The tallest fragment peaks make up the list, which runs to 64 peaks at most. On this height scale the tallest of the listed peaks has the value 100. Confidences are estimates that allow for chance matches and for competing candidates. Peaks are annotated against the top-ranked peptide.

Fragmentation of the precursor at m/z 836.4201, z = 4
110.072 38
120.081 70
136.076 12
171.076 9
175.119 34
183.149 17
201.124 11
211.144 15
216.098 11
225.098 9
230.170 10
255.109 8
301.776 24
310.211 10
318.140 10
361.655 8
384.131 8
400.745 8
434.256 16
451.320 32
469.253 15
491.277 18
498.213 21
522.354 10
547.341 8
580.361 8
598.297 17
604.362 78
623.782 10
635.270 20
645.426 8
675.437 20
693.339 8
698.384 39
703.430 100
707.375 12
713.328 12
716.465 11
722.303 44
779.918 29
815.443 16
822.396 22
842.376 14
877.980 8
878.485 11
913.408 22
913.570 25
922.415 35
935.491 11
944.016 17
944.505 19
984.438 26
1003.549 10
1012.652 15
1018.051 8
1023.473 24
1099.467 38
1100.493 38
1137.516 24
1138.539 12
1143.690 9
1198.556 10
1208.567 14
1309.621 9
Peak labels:
mz,ion
703.430,b4
604.362,b3
120.081,imm. F
722.303,y5
698.384,b10(2+)
110.072,imm. H
1100.493,y19(2+)
922.415,y7
175.119,y1
779.918,b11(2+)
913.570,b6
1137.516,y9
1023.473,y8
498.213,y3
635.270,y4
675.437,a4
183.149,internal PI-CO
944.016,b15(2+)
434.256,b1
211.144,internal PI
1012.652,b7
1208.567,y10
136.076,imm. Y
216.098,internal NT
878.485,b13-H2O(2+) iso1
201.124,internal SL
310.211,internal VPI
318.140,y4(2+)
1143.690,b8
225.098,internal SH
384.131,internal MHD
547.341,b2
361.655,y5(2+)
877.980,b13-H2O(2+)
693.339,internal PIVMHD
Sequence: [TMTpro]-ELGVPIVMHDYLTGGFTANTSLSHYC[Carbamidomethyl]R
ID confidence: 99%
Could also be: none close
Mods: a TMTpro tag on the N-terminus and carbamidomethylation on C26 | Precursor error: +0.5 ppm | Backbone bonds with an ion: 18 of 26 | Protein match: Ribulose bisphosphate carboxylase large chain (rbcL, O03042) | Location: 259-285 | Species: Arabidopsis thaliana | Order not fixed by the main ion series: P5-I6, H9-D10, L12-G15, F16-T17, S21-L22, Y25-C26

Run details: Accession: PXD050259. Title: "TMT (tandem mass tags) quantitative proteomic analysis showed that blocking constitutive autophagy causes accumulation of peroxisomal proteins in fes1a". Derived from Arabidopsis thaliana. Experimental condition: material: seedlings; medium: MS solid medium. Enzymatic digestion was performed using trypsin. MS2 spectra: HCD, acquired on Q Exactive HF.